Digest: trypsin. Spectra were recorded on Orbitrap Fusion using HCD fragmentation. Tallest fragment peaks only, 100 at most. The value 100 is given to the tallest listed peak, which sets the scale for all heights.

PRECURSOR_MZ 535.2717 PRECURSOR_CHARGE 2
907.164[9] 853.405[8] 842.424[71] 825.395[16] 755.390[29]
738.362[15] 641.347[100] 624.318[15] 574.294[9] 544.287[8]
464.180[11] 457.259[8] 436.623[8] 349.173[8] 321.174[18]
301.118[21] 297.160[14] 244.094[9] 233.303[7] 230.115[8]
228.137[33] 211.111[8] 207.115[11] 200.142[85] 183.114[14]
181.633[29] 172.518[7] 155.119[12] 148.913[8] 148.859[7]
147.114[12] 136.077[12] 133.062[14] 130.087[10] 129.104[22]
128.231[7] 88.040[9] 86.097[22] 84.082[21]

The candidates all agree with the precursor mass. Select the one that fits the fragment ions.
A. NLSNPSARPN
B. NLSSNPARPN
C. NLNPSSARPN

A, NLSNPSARPN.

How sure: 0.99
Ions assigned:
mz,ion
86.097,imm L/I
133.062,y1
200.142,a2
211.111,b2-NH3
228.137,b2
230.115,y2
297.160,b3-H2O
321.174,y6++
457.259,y4
544.287,y5
624.318,y6-NH3
641.347,y6
738.362,y7-NH3
755.390,y7
825.395,y8-NH3
842.424,y8